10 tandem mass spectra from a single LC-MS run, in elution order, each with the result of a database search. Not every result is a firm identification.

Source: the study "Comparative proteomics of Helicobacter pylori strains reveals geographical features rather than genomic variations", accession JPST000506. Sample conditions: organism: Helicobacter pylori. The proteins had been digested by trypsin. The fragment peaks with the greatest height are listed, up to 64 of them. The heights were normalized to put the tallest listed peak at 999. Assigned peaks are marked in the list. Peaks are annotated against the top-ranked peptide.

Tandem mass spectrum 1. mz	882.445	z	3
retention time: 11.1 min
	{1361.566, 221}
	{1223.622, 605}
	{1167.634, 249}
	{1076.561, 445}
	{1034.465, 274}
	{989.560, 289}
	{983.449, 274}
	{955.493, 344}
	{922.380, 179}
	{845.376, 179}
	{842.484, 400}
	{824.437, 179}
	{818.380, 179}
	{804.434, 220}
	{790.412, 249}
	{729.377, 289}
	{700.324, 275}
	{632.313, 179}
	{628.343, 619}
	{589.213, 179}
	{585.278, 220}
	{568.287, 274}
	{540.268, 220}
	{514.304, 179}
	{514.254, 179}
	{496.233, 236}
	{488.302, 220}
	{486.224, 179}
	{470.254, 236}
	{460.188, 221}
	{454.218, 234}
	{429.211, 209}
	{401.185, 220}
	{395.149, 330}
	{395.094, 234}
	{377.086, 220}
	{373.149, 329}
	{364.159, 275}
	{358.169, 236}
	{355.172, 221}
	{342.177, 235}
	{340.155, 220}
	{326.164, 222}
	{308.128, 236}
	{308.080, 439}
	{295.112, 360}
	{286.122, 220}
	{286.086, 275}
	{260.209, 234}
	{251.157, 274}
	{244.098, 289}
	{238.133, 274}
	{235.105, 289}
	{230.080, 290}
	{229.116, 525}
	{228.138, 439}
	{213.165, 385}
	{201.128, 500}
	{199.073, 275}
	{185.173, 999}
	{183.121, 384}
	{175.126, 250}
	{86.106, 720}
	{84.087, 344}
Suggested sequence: unidentified

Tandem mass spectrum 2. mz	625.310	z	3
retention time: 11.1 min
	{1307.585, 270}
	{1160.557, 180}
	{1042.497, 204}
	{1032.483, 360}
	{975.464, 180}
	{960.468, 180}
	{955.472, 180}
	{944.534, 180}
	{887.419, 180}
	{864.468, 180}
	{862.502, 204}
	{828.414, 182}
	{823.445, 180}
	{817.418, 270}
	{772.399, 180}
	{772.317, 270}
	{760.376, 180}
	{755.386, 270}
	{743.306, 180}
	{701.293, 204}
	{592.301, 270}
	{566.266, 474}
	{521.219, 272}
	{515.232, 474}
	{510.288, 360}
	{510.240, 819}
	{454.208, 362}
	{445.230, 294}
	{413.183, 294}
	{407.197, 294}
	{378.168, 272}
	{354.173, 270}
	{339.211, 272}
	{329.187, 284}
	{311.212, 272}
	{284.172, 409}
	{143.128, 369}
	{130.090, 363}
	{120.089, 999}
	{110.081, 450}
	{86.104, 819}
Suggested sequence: no reliable match

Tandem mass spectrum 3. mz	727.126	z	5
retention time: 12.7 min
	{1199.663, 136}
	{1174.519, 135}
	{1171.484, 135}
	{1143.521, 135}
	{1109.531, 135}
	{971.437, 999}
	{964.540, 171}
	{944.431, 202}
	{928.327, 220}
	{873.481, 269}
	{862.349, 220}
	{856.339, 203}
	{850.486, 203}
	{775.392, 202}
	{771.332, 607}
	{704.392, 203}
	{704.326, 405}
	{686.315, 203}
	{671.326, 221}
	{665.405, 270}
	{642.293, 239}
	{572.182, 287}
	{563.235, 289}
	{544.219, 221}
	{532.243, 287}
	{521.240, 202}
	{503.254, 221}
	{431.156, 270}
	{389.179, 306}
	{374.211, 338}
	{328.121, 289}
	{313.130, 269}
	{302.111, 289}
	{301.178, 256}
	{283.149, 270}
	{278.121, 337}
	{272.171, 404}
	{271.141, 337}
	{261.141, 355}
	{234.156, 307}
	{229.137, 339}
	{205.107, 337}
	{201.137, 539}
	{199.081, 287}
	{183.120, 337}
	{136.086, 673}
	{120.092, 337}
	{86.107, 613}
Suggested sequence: unidentified

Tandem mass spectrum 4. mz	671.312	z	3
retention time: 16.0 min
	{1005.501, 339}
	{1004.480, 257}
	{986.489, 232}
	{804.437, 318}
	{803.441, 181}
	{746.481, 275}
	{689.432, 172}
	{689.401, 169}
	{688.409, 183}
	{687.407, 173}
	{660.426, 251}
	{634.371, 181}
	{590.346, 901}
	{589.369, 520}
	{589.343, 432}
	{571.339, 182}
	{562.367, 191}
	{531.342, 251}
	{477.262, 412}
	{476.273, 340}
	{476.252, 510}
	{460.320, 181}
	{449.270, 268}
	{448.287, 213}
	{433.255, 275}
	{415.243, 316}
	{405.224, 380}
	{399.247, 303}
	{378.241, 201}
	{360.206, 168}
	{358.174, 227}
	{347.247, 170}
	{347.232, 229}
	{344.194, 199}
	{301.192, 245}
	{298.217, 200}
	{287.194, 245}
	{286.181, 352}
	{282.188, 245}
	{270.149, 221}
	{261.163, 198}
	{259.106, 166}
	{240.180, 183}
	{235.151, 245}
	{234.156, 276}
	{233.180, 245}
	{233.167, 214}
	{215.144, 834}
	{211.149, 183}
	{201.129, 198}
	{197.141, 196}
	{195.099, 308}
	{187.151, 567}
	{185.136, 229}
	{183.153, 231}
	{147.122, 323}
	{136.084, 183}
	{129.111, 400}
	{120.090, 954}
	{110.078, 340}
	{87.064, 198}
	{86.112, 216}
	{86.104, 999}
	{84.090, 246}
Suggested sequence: no confident match
Several fragments fit a peptide of similar m/z: HGPIALVDSNLFTIALLSK (3+), giving 347.232 y3; 405.224 b4; 460.320 y4; 531.342 y5; 589.343 b6; 688.409 b7; 803.441 b8

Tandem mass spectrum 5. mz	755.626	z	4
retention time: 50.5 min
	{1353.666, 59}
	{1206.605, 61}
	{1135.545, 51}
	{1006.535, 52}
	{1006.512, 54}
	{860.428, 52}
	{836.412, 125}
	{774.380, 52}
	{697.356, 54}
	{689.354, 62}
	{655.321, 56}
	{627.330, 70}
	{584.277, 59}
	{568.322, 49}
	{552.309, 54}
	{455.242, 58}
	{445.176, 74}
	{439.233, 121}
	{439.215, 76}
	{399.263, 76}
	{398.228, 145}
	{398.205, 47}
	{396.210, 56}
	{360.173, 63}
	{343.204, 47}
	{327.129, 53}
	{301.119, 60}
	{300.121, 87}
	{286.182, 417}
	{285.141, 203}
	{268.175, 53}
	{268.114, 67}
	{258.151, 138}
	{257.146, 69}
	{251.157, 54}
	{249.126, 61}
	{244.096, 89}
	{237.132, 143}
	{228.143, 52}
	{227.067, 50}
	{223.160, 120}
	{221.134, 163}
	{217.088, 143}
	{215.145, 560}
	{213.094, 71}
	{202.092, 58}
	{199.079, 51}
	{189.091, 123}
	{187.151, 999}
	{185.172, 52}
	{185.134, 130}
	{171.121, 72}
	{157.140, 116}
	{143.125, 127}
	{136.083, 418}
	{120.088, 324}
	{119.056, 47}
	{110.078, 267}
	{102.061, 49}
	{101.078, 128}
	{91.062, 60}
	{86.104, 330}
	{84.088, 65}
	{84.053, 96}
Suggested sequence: unassigned
Several fragments fit a peptide of similar m/z: TIALVGLGDQDTYSETFAEGIFHIYEK (4+), giving 399.263 b4; 439.215 y3; 552.309 y4; 689.354 y5; 1006.535 y8; 1206.605 y10; 1353.666 y11

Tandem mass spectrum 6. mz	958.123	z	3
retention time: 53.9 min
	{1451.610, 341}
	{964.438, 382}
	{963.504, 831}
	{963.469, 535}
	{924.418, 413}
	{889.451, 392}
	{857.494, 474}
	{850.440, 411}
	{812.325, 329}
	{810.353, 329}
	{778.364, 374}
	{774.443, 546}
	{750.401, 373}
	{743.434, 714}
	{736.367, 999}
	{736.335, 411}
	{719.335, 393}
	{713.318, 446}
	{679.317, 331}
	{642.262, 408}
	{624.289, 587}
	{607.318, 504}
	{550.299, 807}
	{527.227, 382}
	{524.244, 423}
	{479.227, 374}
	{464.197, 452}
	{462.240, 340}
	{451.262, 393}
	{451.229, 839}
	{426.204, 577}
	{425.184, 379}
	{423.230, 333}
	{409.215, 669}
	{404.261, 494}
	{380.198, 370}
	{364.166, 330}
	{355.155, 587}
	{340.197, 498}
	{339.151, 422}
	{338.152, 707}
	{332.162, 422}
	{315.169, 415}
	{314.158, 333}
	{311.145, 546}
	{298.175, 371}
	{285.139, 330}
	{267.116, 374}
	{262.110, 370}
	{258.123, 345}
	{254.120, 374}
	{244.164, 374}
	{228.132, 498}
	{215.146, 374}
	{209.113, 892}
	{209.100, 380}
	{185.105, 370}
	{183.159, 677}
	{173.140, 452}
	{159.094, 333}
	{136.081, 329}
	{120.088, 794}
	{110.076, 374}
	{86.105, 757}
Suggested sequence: unidentified

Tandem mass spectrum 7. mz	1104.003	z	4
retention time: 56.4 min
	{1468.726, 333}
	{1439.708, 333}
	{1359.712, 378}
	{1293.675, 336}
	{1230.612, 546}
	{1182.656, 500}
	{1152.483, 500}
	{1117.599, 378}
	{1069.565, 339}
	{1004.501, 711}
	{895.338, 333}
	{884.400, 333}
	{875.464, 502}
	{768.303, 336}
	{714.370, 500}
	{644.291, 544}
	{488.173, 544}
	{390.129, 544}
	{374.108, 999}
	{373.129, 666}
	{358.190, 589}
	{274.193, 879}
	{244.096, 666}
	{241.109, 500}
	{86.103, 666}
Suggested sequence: no confident match

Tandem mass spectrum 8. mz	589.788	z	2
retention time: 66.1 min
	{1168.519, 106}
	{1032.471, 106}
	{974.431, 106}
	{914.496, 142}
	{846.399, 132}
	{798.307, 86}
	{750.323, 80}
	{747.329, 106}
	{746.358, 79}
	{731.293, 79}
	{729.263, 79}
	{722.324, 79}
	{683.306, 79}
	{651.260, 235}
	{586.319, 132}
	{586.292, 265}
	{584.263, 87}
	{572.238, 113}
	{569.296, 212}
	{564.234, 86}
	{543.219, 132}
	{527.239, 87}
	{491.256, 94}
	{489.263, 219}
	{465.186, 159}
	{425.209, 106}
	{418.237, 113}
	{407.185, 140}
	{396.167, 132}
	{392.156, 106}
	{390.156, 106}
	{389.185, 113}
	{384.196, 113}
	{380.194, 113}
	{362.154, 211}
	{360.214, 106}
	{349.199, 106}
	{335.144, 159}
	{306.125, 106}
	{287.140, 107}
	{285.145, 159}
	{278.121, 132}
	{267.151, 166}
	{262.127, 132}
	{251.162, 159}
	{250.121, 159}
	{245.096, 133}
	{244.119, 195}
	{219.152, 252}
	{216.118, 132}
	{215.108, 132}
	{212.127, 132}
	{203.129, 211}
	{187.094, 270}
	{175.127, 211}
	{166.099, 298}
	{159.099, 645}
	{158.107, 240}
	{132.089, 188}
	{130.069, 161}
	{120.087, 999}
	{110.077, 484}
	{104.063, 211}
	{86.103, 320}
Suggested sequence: no confident match

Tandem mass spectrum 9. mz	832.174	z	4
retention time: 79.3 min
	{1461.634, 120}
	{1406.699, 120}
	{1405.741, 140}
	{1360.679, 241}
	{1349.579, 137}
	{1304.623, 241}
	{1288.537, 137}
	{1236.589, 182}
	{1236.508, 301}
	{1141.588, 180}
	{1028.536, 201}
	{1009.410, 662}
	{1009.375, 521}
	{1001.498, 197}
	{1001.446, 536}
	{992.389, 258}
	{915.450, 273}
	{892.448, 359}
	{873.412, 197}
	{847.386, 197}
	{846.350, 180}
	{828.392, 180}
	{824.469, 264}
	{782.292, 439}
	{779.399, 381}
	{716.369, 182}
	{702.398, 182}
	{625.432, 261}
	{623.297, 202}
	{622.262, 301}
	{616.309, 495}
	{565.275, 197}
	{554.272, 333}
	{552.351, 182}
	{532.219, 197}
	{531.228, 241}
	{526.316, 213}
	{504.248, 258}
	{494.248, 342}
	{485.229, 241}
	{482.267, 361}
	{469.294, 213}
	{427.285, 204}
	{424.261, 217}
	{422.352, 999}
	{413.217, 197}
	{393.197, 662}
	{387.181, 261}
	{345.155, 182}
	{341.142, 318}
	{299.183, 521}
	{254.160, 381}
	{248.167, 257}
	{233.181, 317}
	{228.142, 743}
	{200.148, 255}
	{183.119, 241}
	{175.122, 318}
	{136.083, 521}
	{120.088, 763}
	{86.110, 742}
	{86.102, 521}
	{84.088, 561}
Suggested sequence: unknown
Several fragments fit a peptide of similar m/z: INAIGGLNALKPDGAFYLFINIGGLC(cam)GGDSMR (4+), giving 175.122 y1; 393.197 y3; 622.262 y6; 782.292 y7; 824.469 b9; 1009.410 y10

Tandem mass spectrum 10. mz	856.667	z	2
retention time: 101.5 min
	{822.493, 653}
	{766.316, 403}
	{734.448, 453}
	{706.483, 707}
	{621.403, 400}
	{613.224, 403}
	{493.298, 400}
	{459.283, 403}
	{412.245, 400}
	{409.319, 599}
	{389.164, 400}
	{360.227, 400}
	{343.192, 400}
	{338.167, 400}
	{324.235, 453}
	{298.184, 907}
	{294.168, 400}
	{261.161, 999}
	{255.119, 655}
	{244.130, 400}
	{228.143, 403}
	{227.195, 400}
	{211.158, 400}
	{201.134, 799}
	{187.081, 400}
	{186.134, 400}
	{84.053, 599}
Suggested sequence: no reliable match